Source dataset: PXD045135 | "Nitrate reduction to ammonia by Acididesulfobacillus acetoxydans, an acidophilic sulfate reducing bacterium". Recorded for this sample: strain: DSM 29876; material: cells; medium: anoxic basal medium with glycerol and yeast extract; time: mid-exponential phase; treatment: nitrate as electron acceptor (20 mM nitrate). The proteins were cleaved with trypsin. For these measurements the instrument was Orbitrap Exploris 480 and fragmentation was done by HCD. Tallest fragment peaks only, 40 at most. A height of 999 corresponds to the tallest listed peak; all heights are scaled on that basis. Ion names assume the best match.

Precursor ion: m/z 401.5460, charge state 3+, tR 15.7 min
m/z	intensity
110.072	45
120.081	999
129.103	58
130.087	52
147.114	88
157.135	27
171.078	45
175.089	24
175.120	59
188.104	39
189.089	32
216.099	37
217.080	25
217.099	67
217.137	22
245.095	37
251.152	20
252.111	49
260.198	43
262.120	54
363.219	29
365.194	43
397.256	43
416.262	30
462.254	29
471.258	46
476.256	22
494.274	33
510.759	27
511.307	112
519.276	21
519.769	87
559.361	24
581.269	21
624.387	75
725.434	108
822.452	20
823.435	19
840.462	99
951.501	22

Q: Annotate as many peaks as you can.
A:
m/z 110.072: Imm-H
m/z 120.081: Imm-F
m/z 129.103: y1-H2O
m/z 130.087: y1-NH3
m/z 147.114: y1
m/z 188.104: NT-CO internal
m/z 216.099: NT internal
m/z 245.095: b2-NH3
m/z 251.152: HI internal
m/z 252.111: NH internal
m/z 260.198: y2
m/z 262.120: b2
m/z 363.219: y6(2+)
m/z 365.194: LNH internal
m/z 397.256: y3
m/z 462.254: y8-H2O(2+)
m/z 471.258: y8(2+)
m/z 494.274: y4-NH3
m/z 511.307: y4
m/z 519.276: y9-H2O(2+)
m/z 519.769: y9-NH3(2+)
m/z 624.387: y5
m/z 725.434: y6
m/z 822.452: y7-H2O
m/z 823.435: y7-NH3
m/z 840.462: y7

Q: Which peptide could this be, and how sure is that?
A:
- FNTDTLNHIK 99%